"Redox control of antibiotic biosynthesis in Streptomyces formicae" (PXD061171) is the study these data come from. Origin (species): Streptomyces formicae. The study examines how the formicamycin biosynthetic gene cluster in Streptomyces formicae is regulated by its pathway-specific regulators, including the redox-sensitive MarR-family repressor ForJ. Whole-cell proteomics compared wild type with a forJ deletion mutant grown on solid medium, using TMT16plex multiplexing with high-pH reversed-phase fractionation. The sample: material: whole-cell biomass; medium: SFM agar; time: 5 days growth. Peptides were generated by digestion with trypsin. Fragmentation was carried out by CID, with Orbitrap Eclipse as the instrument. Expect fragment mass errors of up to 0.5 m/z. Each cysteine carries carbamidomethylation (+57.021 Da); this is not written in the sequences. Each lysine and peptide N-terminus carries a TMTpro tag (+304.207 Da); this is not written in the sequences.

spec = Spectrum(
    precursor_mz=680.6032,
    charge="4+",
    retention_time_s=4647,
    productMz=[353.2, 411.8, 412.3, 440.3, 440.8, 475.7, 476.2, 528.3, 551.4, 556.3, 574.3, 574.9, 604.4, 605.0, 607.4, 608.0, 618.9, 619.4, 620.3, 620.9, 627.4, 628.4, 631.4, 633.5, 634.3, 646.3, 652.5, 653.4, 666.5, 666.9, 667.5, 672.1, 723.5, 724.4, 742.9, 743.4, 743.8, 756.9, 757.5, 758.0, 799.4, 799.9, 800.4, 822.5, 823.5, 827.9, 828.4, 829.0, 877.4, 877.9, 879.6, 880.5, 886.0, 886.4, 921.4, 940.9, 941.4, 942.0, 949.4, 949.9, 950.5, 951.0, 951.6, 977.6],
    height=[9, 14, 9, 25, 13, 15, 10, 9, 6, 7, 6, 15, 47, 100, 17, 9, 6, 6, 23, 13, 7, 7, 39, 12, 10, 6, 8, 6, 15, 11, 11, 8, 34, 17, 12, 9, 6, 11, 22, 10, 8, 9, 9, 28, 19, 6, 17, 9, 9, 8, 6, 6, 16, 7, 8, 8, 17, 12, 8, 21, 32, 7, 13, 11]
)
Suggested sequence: FVTAVGADGNLYPCPQVHLNSR
Posterior probability: 0.99
Molecular formula: C114[13C]7H188N32[15N]2O35S
Theoretical neutral mass: 2718.3873 Da
Mass error: -1.3 ppm
Intensity explained: 28%
Cleavages seen: 8 of 21
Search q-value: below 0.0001
Source protein: Radical SAM domain protein (KY5_6968c, A0A291QKE9)
Residues: 304-325
Neutral mass: 2718.384 Da
Stretches of unproven order: F1-V2, A7-D8, N10-Y12, P13-R22
Explained peaks:
604.4 y10++
723.5 b4
950.5 y8 or b7
822.5 b5
823.5 b5 isotope
724.4 b4 isotope
666.5 b11-H2O++ or y18+++
633.5 y17+++
756.9 b12++ or y21+++
799.9 y13++
949.4 y17++
652.5 b3
827.9 y14++
551.4 b2
879.6 b6